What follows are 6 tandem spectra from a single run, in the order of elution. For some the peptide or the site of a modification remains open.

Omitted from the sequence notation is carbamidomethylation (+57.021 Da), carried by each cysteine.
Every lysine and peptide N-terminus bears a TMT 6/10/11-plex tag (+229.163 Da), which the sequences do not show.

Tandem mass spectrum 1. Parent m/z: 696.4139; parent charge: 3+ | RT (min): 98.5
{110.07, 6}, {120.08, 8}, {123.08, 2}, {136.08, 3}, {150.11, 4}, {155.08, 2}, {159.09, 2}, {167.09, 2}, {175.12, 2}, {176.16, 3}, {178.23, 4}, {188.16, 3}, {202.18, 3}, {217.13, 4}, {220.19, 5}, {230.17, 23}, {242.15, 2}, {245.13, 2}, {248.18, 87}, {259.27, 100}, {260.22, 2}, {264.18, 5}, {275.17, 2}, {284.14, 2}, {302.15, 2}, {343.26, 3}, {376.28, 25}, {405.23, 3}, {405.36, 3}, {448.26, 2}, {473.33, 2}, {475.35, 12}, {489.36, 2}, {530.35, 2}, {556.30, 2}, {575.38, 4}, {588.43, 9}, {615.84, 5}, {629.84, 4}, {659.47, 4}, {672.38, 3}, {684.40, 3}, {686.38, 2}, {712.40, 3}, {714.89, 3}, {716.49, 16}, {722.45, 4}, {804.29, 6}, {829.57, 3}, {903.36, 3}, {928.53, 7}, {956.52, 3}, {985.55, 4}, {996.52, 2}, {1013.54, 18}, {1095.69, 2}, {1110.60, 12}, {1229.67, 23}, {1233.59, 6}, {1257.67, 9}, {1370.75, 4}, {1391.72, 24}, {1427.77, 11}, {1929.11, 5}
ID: RYYPFGPFLGALVK as its M+1 isotope [very strong, 99%]
Modified residues: only the fixed ones
Bonds covered: 12 of 13
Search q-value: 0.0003
Protein: Fatty-acid peroxygenase (cypC, O31440)
Peak annotations:
{110.07, 6} <?>, {120.08, 8} <F immonium>, {123.08, 2} <?>, {136.08, 3} <Y immonium>, {150.11, 4} <?>, {155.08, 2} <?>, {159.09, 2} <?>, {167.09, 2} <?>, {175.12, 2} <?>, {176.16, 3} <?>, {178.23, 4} <?>, {188.16, 3} <?>, {202.18, 3} <?>, {217.13, 4} <?>, {220.19, 5} <?>, {230.17, 23} <cleaved tag>, {242.15, 2} <int(LGA)>, {245.13, 2} <?>, {248.18, 87} <?>, {259.27, 100} <?>, {260.22, 2} <?>, {264.18, 5} <?>, {275.17, 2} <b2^2+>, {284.14, 2} <?>, {302.15, 2} <int(PFG)>, {343.26, 3} <?>, {376.28, 25} <y1>, {405.23, 3} <b4^2+>, {405.36, 3} <?>, {448.26, 2} <?>, {473.33, 2} <?>, {475.35, 12} <y2>, {489.36, 2} <?>, {530.35, 2} <?>, {556.30, 2} <?>, {575.38, 4} <?>, {588.43, 9} <y3>, {615.84, 5} <?>, {629.84, 4} <?>, {659.47, 4} <y4>, {672.38, 3} <?>, {684.40, 3} <a3>, {686.38, 2} <?>, {712.40, 3} <b3>, {714.89, 3} <?>, {716.49, 16} <y5>, {722.45, 4} <?>, {804.29, 6} <?>, {829.57, 3} <y6>, {903.36, 3} <?>, {928.53, 7} <a5>, {956.52, 3} <b5>, {985.55, 4} <a6>, {996.52, 2} <b6-NH3>, {1013.54, 18} <b6>, {1095.69, 2} <?>, {1110.60, 12} <b7>, {1229.67, 23} <a8>, {1233.59, 6} <?>, {1257.67, 9} <b8>, {1370.75, 4} <b9>, {1391.72, 24} <?>, {1427.77, 11} <b10>, {1929.11, 5} <?>

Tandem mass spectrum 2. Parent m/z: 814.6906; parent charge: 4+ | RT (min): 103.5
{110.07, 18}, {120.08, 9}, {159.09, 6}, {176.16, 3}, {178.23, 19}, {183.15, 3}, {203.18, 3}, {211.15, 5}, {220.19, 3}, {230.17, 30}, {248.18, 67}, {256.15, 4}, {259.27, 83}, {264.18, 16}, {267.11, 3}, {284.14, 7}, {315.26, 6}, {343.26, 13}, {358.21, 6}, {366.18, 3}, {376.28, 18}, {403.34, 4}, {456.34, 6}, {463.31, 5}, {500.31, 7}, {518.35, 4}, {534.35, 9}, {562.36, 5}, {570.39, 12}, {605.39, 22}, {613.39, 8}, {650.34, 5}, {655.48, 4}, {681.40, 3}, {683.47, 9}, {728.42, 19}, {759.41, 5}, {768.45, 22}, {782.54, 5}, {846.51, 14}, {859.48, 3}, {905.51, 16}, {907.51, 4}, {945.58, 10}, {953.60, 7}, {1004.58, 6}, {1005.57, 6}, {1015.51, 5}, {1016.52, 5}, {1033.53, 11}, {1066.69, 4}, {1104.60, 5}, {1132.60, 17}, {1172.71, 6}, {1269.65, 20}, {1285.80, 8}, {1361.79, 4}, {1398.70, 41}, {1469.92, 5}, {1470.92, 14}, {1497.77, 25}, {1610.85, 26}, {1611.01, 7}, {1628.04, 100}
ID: GNVIN[Deamidated]MSSVHEVIPWPLFVHYAASK as its M+1 isotope [strong, 90%]
Modified residues: deamidation on N5
Bonds covered: 17 of 24
Protein: Glucose 1-dehydrogenase (gdh, P12310)
Peak annotations:
{110.07, 18} <H immonium>, {120.08, 9} <F immonium>, {159.09, 6} <W immonium>, {176.16, 3} <?>, {178.23, 19} <?>, {183.15, 3} <?>, {203.18, 3} <?>, {211.15, 5} <?>, {220.19, 3} <?>, {230.17, 30} <cleaved tag>, {248.18, 67} <?>, {256.15, 4} <?>, {259.27, 83} <?>, {264.18, 16} <?>, {267.11, 3} <?>, {284.14, 7} <?>, {315.26, 6} <?>, {343.26, 13} <?>, {358.21, 6} <int(PLF)>, {366.18, 3} <int(VHE)>, {376.28, 18} <y1>, {403.34, 4} <?>, {456.34, 6} <?>, {463.31, 5} <y2>, {500.31, 7} <b3>, {518.35, 4} <?>, {534.35, 9} <y3>, {562.36, 5} <?>, {570.39, 12} <?>, {605.39, 22} <y4>, {613.39, 8} <b4>, {650.34, 5} <?>, {655.48, 4} <?>, {681.40, 3} <y10^2+>, {683.47, 9} <?>, {728.42, 19} <b5>, {759.41, 5} <?>, {768.45, 22} <y5>, {782.54, 5} <?>, {846.51, 14} <?>, {859.48, 3} <?>, {905.51, 16} <y6>, {907.51, 4} <?>, {945.58, 10} <?>, {953.60, 7} <?>, {1004.58, 6} <y7>, {1005.57, 6} <?>, {1015.51, 5} <b8-H2O>, {1016.52, 5} <b8-H2O isotope>, {1033.53, 11} <b8>, {1066.69, 4} <?>, {1104.60, 5} <a9>, {1132.60, 17} <b9>, {1172.71, 6} <?>, {1269.65, 20} <b10>, {1285.80, 8} <?>, {1361.79, 4} <y10>, {1398.70, 41} <b11>, {1469.92, 5} <?>, {1470.92, 14} <?>, {1497.77, 25} <b12>, {1610.85, 26} <b13>, {1611.01, 7} <?>, {1628.04, 100} <?>

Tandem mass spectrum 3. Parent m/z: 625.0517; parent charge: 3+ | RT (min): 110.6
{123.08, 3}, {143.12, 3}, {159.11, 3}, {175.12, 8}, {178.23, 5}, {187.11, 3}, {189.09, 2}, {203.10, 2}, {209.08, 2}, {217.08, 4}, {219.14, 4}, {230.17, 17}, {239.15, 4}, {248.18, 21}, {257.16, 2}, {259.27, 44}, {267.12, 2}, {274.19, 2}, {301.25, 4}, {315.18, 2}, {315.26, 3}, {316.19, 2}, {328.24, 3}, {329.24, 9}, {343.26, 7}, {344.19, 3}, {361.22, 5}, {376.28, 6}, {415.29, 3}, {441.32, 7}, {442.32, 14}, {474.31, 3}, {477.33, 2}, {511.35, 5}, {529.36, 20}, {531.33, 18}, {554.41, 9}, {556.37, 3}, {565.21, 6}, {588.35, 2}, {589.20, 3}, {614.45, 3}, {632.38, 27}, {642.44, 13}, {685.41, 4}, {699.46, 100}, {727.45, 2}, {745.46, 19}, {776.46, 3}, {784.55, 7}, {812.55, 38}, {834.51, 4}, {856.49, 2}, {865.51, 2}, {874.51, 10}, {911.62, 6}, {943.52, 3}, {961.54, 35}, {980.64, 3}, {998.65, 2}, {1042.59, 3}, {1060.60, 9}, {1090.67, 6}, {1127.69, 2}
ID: VISIGIVSELTGLSVR as its M+1 isotope [very strong, 99%]
Modified residues: only the fixed ones
Bonds covered: 15 of 15
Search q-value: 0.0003
Protein: HTH-type transcriptional regulator TnrA (tnrA, Q45666)
Peak annotations:
{123.08, 3} <?>, {143.12, 3} <?>, {159.11, 3} <int(VS-CO)>, {175.12, 8} <y1>, {178.23, 5} <?>, {187.11, 3} <int(VS)>, {189.09, 2} <int(SE-CO)>, {203.10, 2} <?>, {209.08, 2} <?>, {217.08, 4} <int(SE)>, {219.14, 4} <?>, {230.17, 17} <cleaved tag>, {239.15, 4} <?>, {248.18, 21} <?>, {257.16, 2} <y2-NH3>, {259.27, 44} <?>, {267.12, 2} <?>, {274.19, 2} <y2>, {301.25, 4} <a1>, {315.18, 2} <?>, {315.26, 3} <?>, {316.19, 2} <?>, {328.24, 3} <?>, {329.24, 9} <b1>, {343.26, 7} <?>, {344.19, 3} <y3-NH3>, {361.22, 5} <y3>, {376.28, 6} <?>, {415.29, 3} <?>, {441.32, 7} <?>, {442.32, 14} <b2>, {474.31, 3} <y4>, {477.33, 2} <?>, {511.35, 5} <b3-H2O>, {529.36, 20} <b3>, {531.33, 18} <y5>, {554.41, 9} <?>, {556.37, 3} <?>, {565.21, 6} <?>, {588.35, 2} <?>, {589.20, 3} <?>, {614.45, 3} <a4>, {632.38, 27} <y6>, {642.44, 13} <b4>, {685.41, 4} <?>, {699.46, 100} <b5>, {727.45, 2} <y7-H2O>, {745.46, 19} <y7>, {776.46, 3} <?>, {784.55, 7} <a6>, {812.55, 38} <b6>, {834.51, 4} <?>, {856.49, 2} <y8-H2O>, {865.51, 2} <?>, {874.51, 10} <y8>, {911.62, 6} <b7>, {943.52, 3} <y9-H2O>, {961.54, 35} <y9>, {980.64, 3} <b8-H2O>, {998.65, 2} <b8>, {1042.59, 3} <y10-H2O>, {1060.60, 9} <y10>, {1090.67, 6} <?>, {1127.69, 2} <b9>

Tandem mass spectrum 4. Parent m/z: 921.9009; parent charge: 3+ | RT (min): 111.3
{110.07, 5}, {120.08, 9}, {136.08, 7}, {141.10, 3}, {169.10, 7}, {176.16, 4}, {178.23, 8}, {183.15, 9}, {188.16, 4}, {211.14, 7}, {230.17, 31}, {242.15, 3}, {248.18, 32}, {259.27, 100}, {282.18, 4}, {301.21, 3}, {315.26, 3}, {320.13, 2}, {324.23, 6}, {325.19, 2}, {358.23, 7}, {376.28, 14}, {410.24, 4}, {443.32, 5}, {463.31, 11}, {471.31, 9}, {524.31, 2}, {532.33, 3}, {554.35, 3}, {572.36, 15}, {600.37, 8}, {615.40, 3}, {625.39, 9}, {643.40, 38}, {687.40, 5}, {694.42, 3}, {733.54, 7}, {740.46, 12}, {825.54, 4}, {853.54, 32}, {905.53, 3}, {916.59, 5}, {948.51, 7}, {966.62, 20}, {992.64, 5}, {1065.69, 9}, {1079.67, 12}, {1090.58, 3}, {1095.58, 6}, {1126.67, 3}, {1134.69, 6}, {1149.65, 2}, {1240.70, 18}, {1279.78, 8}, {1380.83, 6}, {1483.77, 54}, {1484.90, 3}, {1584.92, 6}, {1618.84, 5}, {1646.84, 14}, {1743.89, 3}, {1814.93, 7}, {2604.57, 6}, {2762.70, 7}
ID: AGITAPILVLGFTSLSCVKK as its M+1 isotope [very strong, 99%]
Modified residues: only the fixed ones
Bonds covered: 16 of 19
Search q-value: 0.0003
Protein: Alanine racemase 2 (alr2, P94494)
Peak annotations:
{110.07, 5} <?>, {120.08, 9} <F immonium>, {136.08, 7} <?>, {141.10, 3} <?>, {169.10, 7} <?>, {176.16, 4} <?>, {178.23, 8} <?>, {183.15, 9} <?>, {188.16, 4} <?>, {211.14, 7} <?>, {230.17, 31} <cleaved tag>, {242.15, 3} <?>, {248.18, 32} <?>, {259.27, 100} <?>, {282.18, 4} <int(API)>, {301.21, 3} <b1>, {315.26, 3} <?>, {320.13, 2} <?>, {324.23, 6} <int(PIL)>, {325.19, 2} <?>, {358.23, 7} <b2>, {376.28, 14} <y1>, {410.24, 4} <?>, {443.32, 5} <a3>, {463.31, 11} <?>, {471.31, 9} <b3>, {524.31, 2} <?>, {532.33, 3} <?>, {554.35, 3} <b4-H2O>, {572.36, 15} <b4>, {600.37, 8} <?>, {615.40, 3} <a5>, {625.39, 9} <b5-H2O>, {643.40, 38} <b5>, {687.40, 5} <?>, {694.42, 3} <?>, {733.54, 7} <y2>, {740.46, 12} <b6>, {825.54, 4} <a7>, {853.54, 32} <b7>, {905.53, 3} <?>, {916.59, 5} <?>, {948.51, 7} <?>, {966.62, 20} <b8>, {992.64, 5} <y4>, {1065.69, 9} <b9>, {1079.67, 12} <y5>, {1090.58, 3} <?>, {1095.58, 6} <?>, {1126.67, 3} <?>, {1134.69, 6} <?>, {1149.65, 2} <?>, {1240.70, 18} <?>, {1279.78, 8} <y7>, {1380.83, 6} <y8>, {1483.77, 54} <?>, {1484.90, 3} <?>, {1584.92, 6} <y10>, {1618.84, 5} <?>, {1646.84, 14} <?>, {1743.89, 3} <?>, {1814.93, 7} <?>, {2604.57, 6} <?>, {2762.70, 7} <precursor>

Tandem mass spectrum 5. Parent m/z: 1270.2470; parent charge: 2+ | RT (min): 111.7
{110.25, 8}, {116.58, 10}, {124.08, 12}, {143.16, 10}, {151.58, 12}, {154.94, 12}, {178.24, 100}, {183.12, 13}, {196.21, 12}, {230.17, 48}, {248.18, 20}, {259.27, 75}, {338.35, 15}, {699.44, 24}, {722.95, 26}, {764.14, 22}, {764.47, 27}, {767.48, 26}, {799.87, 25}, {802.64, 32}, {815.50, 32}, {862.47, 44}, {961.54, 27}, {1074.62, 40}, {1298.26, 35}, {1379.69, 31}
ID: VGYQGQVLPILLASYM[Oxidation]LAK as its M+1 isotope [weak, 60%]
Peak annotations:
{110.25, 8} <?>, {116.58, 10} <?>, {124.08, 12} <?>, {143.16, 10} <?>, {151.58, 12} <?>, {154.94, 12} <?>, {178.24, 100} <?>, {183.12, 13} <?>, {196.21, 12} <?>, {230.17, 48} <cleaved tag>, {248.18, 20} <?>, {259.27, 75} <?>, {338.35, 15} <?>, {699.44, 24} <?>, {722.95, 26} <?>, {764.14, 22} <?>, {764.47, 27} <?>, {767.48, 26} <?>, {799.87, 25} <?>, {802.64, 32} <?>, {815.50, 32} <?>, {862.47, 44} <b6>, {961.54, 27} <b7>, {1074.62, 40} <b8>, {1298.26, 35} <?>, {1379.69, 31} <?>

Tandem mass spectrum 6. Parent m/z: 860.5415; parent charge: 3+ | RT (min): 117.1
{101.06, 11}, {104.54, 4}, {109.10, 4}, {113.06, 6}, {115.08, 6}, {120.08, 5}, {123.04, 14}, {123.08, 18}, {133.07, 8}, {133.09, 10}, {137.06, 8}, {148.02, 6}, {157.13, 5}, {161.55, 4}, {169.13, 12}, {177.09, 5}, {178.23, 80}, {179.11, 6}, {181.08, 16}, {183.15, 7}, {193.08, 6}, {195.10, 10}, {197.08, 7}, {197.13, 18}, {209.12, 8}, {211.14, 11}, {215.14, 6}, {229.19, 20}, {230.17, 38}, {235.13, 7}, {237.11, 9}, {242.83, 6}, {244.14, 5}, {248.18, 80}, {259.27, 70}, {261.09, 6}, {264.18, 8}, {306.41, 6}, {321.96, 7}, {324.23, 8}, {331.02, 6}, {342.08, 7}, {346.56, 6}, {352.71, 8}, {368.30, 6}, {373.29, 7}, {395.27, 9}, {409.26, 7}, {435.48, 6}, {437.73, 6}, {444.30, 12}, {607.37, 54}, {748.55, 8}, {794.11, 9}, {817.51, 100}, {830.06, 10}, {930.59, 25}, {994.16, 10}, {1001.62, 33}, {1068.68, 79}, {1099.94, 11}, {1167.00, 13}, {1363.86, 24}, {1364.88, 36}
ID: TLYPLLAITPVVPIIAISSVLR as its M+1 isotope [strong, 90%]
Modified residues: only the fixed ones
Bonds covered: 7 of 21
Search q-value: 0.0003
Protein: Stage V sporulation protein B (spoVB, Q00758)
Peak annotations:
{101.06, 11} <?>, {104.54, 4} <?>, {109.10, 4} <?>, {113.06, 6} <?>, {115.08, 6} <?>, {120.08, 5} <?>, {123.04, 14} <?>, {123.08, 18} <?>, {133.07, 8} <?>, {133.09, 10} <?>, {137.06, 8} <?>, {148.02, 6} <?>, {157.13, 5} <?>, {161.55, 4} <?>, {169.13, 12} <?>, {177.09, 5} <?>, {178.23, 80} <?>, {179.11, 6} <?>, {181.08, 16} <?>, {183.15, 7} <?>, {193.08, 6} <?>, {195.10, 10} <?>, {197.08, 7} <?>, {197.13, 18} <?>, {209.12, 8} <?>, {211.14, 11} <?>, {215.14, 6} <?>, {229.19, 20} <?>, {230.17, 38} <cleaved tag>, {235.13, 7} <?>, {237.11, 9} <?>, {242.83, 6} <?>, {244.14, 5} <?>, {248.18, 80} <?>, {259.27, 70} <?>, {261.09, 6} <?>, {264.18, 8} <?>, {306.41, 6} <?>, {321.96, 7} <?>, {324.23, 8} <int(PLL)>, {331.02, 6} <?>, {342.08, 7} <?>, {346.56, 6} <?>, {352.71, 8} <?>, {368.30, 6} <?>, {373.29, 7} <?>, {395.27, 9} <int(PLLA)>, {409.26, 7} <?>, {435.48, 6} <?>, {437.73, 6} <?>, {444.30, 12} <b2>, {607.37, 54} <b3>, {748.55, 8} <?>, {794.11, 9} <?>, {817.51, 100} <b5>, {830.06, 10} <?>, {930.59, 25} <b6>, {994.16, 10} <?>, {1001.62, 33} <b7>, {1068.68, 79} <y10>, {1099.94, 11} <?>, {1167.00, 13} <?>, {1363.86, 24} <y13>, {1364.88, 36} <y13 isotope>

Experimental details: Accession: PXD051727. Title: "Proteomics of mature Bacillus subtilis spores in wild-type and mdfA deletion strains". The material is from Bacillus subtilis PY79. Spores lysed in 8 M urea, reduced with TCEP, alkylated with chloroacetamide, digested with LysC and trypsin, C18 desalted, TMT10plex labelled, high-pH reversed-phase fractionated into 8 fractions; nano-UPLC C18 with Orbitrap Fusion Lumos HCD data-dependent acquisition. Recorded for this sample: strain: PY79; material: mature spores; extract: high pH reversed-phase peptide fraction; fraction: 8. The peptides result from digestion with trypsin.